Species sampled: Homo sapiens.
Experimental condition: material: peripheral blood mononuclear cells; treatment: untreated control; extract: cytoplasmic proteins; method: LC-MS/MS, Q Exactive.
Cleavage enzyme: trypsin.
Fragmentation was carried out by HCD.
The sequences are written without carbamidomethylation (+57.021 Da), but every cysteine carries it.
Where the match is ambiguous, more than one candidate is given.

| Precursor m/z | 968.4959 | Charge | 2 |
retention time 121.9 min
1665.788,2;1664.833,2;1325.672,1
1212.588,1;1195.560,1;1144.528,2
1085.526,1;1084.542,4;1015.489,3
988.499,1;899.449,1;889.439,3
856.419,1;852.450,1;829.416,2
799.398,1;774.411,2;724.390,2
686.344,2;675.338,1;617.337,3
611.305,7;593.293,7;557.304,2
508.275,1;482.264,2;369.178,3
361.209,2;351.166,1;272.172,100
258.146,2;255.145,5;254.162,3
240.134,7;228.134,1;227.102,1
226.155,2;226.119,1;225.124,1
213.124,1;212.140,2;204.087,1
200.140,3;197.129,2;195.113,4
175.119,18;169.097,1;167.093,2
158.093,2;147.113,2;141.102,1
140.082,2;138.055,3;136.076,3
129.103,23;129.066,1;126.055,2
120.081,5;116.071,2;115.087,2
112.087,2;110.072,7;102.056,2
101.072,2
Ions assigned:
mz,ion
175.12,y1
272.17,y2
557.30,y5
686.34,y6
899.45,y8
1084.54,y10
1212.59,y11
1325.67,y12
225.12,b2
482.26,b4
611.31,b5
724.39,b6
852.45,b7
1664.83,b15
158.09,y1-NH3
254.16,y2-H2O
255.15,y2-NH3
1195.56,y11-NH3
593.29,b5-H2O
197.13,a2
240.13,EK-H2O internal
258.15,EK internal
101.07,imm Q
102.06,imm E
112.09,imm R-NH3
Candidate peptides:
  [-17.0265]-QLEKELQGQNVEAVDPR [confident]
Modified residues: cyclisation to pyroglutamate on the N-terminus | Elemental formula: C82H134N24O30 | Share of listed intensity explained: 64% | Backbone bonds with an ion: 10 of 16 | Observed mass: 1934.977 Da | Order not shown by the fragments: Q1-L2, E3-K4, G8-Q9, N10-V11, A13-D15